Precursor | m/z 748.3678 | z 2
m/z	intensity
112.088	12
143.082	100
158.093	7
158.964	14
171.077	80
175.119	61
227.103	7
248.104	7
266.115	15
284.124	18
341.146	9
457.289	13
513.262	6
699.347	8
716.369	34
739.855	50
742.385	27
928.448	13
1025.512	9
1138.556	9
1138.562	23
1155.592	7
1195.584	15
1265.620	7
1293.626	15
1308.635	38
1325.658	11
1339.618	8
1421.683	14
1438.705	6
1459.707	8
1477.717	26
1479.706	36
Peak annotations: 175.119 (y1); 716.369 (y7); 1155.592 (y11); 1325.658 (y13); 1438.705 (y14); 171.077 (b2); 284.124 (b3); 341.146 (b4); 158.093 (y1-NH3); 699.347 (y7-NH3); 1025.512 (y10-NH3); 513.262 (y10-NH3^2+); 1138.562 (y11-NH3); 1195.584 (y12-NH3); 1308.635 (y13-NH3); 1421.683 (y14-NH3); 266.115 (b3-H2O); 143.082 (a2); 739.855 (p-NH3^2+); 227.103 (int P[Oxidation]P[Oxidation]); 112.088 (imm R-NH3)
Best match: GP[Oxidation]P[Oxidation]GP[Oxidation]P[Oxidation]GRP[Oxidation]GNSGIR
Certainty: weak, 40%
Observed mass: 1494.721 Da

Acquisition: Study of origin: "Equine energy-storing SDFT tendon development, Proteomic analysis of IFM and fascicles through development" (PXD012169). The material is from Equus caballus. Experimental condition: material: superficial digital flexor tendon fascicles; time: 0 days (not weight-bearing). Protein cleavage by trypsin. Instrument: Q Exactive.